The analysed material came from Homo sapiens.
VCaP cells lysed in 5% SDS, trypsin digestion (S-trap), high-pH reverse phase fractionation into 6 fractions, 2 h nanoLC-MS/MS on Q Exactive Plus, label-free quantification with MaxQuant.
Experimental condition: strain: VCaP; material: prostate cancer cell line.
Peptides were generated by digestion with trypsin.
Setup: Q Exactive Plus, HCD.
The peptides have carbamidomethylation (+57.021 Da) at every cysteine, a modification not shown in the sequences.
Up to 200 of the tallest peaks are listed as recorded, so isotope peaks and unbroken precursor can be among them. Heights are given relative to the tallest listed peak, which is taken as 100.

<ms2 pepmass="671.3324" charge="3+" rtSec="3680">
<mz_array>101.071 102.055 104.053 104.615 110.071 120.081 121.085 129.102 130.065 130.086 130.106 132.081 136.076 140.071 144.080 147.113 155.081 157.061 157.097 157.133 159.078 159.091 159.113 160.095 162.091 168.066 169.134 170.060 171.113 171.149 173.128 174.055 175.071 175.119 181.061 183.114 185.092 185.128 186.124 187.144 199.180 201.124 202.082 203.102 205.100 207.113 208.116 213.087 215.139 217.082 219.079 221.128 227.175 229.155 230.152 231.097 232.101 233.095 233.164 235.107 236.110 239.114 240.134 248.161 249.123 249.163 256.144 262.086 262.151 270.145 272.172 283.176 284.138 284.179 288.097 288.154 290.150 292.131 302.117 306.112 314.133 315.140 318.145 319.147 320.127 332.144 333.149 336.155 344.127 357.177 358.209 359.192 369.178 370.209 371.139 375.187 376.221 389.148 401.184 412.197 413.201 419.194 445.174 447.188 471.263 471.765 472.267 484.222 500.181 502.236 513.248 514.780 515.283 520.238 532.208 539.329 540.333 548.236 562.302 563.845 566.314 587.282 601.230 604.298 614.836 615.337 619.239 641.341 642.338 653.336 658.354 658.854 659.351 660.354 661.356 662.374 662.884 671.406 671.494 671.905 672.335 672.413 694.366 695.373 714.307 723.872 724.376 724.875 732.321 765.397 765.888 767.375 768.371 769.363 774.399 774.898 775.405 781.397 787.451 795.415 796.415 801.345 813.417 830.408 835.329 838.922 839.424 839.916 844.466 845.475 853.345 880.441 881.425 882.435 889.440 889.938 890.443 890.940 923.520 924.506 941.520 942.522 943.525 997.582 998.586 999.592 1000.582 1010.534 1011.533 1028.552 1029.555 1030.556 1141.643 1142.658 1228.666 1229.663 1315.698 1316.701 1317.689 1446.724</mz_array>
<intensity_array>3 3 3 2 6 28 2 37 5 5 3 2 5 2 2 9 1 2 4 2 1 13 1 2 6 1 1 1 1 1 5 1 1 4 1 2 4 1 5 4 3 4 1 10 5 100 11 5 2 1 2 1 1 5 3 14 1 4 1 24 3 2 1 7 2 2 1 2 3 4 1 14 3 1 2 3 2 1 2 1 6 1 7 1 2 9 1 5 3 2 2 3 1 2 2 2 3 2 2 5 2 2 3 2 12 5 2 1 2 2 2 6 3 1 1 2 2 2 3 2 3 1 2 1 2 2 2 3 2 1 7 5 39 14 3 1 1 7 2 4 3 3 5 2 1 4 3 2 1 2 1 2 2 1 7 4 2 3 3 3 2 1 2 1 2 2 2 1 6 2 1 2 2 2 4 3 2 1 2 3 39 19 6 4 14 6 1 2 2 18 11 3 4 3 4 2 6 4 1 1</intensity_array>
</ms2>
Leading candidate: SFTETMSSLSPGKPWQTK
Confidence: 99%
PTMs: none
Molecular formula: C89H138N22O29S
Error: +1.6 ppm
Intensity explained: 78%
Protein match: MYG1 exonuclease (MYG1, Q9HB07)
Position in protein: 111-128
Organism: Homo sapiens
Matched peaks:
101.071  imm Q
102.055  imm E
104.053  imm M
120.081  imm F
121.085  imm F iso1
129.102  y1-H2O+
130.086  y1-NH3+
130.106  y1-H2O+ iso1
147.113  y1+
155.081  internal-PG
157.061  internal-SS-H2O
157.097  internal-SP-CO
159.091  imm W
160.095  imm W iso1
173.128  internal-SL-CO
175.071  internal-SS
183.114  internal-SL-H2O
185.092  internal-SP
186.124  internal-GK
201.124  internal-SL
203.102  internal-TE-CO
205.100  internal-TM-CO
207.113  a2+
208.116  a2+ iso1
213.087  internal-TE-H2O
219.079  internal-MS
221.128  internal-FT-CO
230.152  y2-H2O+
231.097  internal-TE
232.101  internal-TE iso1
233.095  internal-TM
235.107  b2+
236.110  b2+ iso1
248.161  y2+
249.123  internal-FT
249.163  y2+ iso1
256.144  internal-PW-CO
270.145  internal-SSL-H2O
283.176  internal-PGK
284.138  internal-PW
284.179  internal-PGK iso1
288.154  internal-SSL
302.117  internal-TMS-H2O
306.112  internal-MSS
314.133  internal-TET-H2O
315.140  internal-TET-H2O iso1
318.145  b3-H2O+
319.147  b3-H2O+ iso1
320.127  internal-TMS
332.144  internal-TET
333.149  internal-TET iso1
336.155  b3+
358.209  y3-H2O+
359.192  y3-NH3+
370.209  internal-SPGK
375.187  internal-SSLS
376.221  y3+
412.197  internal-PWQ
413.201  internal-PWQ iso1
419.194  internal-MSSL
447.188  b4-H2O+
471.263  y8++
471.765  y8++ iso1
472.267  y8++ iso2
513.248  internal-PWQT
514.780  y9++
515.283  y9++ iso1
548.236  b5-H2O+
562.302  y4+
614.836  y11++
615.337  y11++ iso1
641.341  y5-H2O+
658.354  y12++
658.854  y12++ iso1
659.351  y5+
660.354  y5+ iso1
661.356  y5+ iso2
694.366  internal-PGKPWQ
695.373  internal-PGKPWQ iso1
723.872  y13++
724.376  y13++ iso1
724.875  y13++ iso2
765.397  y14-H2O++
765.888  y14-NH3++
774.399  y14++
774.898  y14++ iso1
775.405  y14++ iso2
787.451  y6+
830.408  y15-NH3++
838.922  y15++
839.424  y15++ iso1
844.466  y7+
845.475  y7+ iso1
853.345  b8-H2O+
880.441  y16-H2O++
889.440  y16++
889.938  y16++ iso1
890.443  y16++ iso2
890.940  y16++ iso3
941.520  y8+
942.522  y8+ iso1
943.525  y8+ iso2
1010.534  y9-H2O+
1011.533  y9-H2O+ iso1
1028.552  y9+
1029.555  y9+ iso1
1030.556  y9+ iso2
1141.643  y10+
1228.666  y11+
1229.663  y11+ iso1
1315.698  y12+
1316.701  y12+ iso1